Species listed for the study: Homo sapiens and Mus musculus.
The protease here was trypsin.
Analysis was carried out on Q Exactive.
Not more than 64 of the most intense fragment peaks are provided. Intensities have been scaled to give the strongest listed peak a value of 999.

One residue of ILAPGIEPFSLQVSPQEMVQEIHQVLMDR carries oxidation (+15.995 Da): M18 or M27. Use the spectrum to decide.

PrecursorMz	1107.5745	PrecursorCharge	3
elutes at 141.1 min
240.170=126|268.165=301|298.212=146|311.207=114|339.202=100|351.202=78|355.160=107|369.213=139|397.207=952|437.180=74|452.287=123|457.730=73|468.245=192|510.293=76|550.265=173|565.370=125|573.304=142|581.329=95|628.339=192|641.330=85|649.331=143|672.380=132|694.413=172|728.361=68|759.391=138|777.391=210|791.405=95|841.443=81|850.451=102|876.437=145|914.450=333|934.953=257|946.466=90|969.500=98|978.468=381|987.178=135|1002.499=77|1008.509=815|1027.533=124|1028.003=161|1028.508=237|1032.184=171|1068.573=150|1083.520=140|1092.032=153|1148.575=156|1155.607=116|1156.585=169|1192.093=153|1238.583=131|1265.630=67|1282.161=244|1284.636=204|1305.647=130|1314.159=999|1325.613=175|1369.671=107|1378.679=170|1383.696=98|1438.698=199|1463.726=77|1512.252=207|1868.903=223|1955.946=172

The modification sits at M27, so the peptide is ILAPGIEPFSLQVSPQEMVQEIHQVLM(ox)DR. Evidence: y6 at 777.391, y7 at 914.450 and y10 at 1284.636. Fits M27. Does not fit M18.

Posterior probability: 0.99
Peaks accounted for: 268.165 = PGI internal | 298.212 = b3 | 339.202 = LAPG internal | 355.160 = PQE internal | 397.207 = PGIE internal | 437.180 = y3 | 452.287 = b5 | 457.730 = y7^2+ | 550.265 = y4 | 565.370 = b6 | 573.304 = PFSLQ internal | 641.330 = PGIEPF internal | 649.331 = y5 | 694.413 = b7 | 777.391 = y6 | 850.451 = y7-CH4SO | 914.450 = y7 | 934.953 = y15^2+ | 946.466 = y16-CH4SO^2+ | 978.468 = y16^2+ | 1008.509 = y26^3+ | 1027.533 = y8 | 1028.003 = y17^2+ | 1028.508 = y17^2+ 13C | 1032.184 = y27^3+ | 1083.520 = y18-NH3^2+ | 1092.032 = y18^2+ | 1148.575 = y19^2+ | 1156.585 = y9 | 1192.093 = y20^2+ | 1265.630 = y21^2+ | 1284.636 = y10 | 1305.647 = y22-NH3^2+ | 1314.159 = y22^2+ | 1369.671 = y23-H2O^2+ | 1378.679 = y23^2+ | 1383.696 = y11 | 1463.726 = y25^2+ | 1512.252 = y26^2+ | 1868.903 = y15 | 1955.946 = y16
Apparently also in the isolation window: DLYANTVLSGGTTMYPGIADR [z=2] - 628.339 = y6 | 791.405 = y7 | 1238.583 = y12 | 1325.613 = y13 | 1438.698 = y14